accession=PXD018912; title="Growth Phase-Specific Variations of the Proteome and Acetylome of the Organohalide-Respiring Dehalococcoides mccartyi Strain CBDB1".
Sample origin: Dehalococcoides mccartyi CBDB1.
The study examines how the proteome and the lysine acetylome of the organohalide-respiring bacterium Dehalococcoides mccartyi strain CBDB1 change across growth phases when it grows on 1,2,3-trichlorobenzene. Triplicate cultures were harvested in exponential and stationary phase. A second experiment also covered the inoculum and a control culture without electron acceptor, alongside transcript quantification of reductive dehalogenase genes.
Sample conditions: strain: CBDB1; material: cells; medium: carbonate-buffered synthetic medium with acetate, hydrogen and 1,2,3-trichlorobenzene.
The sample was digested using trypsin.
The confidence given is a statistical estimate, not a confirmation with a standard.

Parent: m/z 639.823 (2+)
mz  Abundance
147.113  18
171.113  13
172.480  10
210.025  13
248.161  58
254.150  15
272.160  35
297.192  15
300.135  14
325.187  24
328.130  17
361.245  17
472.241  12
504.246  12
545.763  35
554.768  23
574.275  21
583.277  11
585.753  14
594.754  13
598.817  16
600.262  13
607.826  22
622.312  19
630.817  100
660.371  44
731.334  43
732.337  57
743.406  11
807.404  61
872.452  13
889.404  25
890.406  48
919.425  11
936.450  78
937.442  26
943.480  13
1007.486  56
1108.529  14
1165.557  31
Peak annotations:
147.11,y1
248.16,y2
361.25,y3
660.37,y6
807.40,y7
936.45,y8
1007.49,y9
504.25,y9(2+)
1108.53,y10
554.77,y10(2+)
1165.56,y11
583.28,y11(2+)
171.11,b2
272.16,b3
472.24,b5
743.41,y7-CH4SO
872.45,y8-CH4SO
919.43,y8-NH3
943.48,y9-CH4SO
545.76,y10-H2O(2+)
574.28,y11-H2O(2+)
254.15,b3-H2O
325.19,b4-H2O
607.83,parent-CH4SO(2+)
630.82,parent-H2O(2+)
Peptide matches: {"LGTAEM[Oxidation]GNQITK": "99%"}
Elemental formula: C52H91N15O20S | Calculated mass: 1277.6286 Da | Bond coverage: 9 of 11 | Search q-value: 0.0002 | Organism: Dehalococcoides mccartyi | Precursor neutral mass: 1277.631 Da